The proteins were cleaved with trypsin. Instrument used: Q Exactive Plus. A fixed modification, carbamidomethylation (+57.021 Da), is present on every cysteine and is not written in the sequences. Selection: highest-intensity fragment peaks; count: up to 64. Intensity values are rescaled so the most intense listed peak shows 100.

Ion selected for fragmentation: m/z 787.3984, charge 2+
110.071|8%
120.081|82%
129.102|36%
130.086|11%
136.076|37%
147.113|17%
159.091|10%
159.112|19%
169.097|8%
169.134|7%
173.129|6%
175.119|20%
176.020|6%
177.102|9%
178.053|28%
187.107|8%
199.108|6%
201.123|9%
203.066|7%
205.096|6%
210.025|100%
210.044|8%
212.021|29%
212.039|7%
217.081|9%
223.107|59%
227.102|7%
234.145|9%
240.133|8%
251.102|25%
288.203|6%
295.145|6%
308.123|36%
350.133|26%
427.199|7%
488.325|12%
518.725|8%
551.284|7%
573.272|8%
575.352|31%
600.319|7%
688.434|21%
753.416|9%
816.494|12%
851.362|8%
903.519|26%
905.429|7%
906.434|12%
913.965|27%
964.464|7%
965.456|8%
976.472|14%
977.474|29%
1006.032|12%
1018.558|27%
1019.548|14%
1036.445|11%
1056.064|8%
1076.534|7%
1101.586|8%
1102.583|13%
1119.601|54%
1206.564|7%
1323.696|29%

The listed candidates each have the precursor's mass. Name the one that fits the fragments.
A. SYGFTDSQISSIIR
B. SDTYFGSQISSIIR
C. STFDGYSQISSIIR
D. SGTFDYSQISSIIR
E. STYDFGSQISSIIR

Pick A, SYGFTDSQISSIIR.

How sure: 99%
Assignments: Imm-F (120.081), a2 (223.107), y10 (1119.601), Imm-Y (136.076), b3 (308.123), y5 (575.352), y12 (1323.696), y9 (1018.558), y8 (903.519), b2 (251.102), y6 (688.434), y1 (175.119), y10-NH3 (1102.583), y7 (816.494), y4 (488.325), int TD (217.081), int IS (201.123), int GF-CO (177.102), y10-H2O (1101.586), int DS (203.066), int IS-CO (173.129), int GF (205.096), y2 (288.203)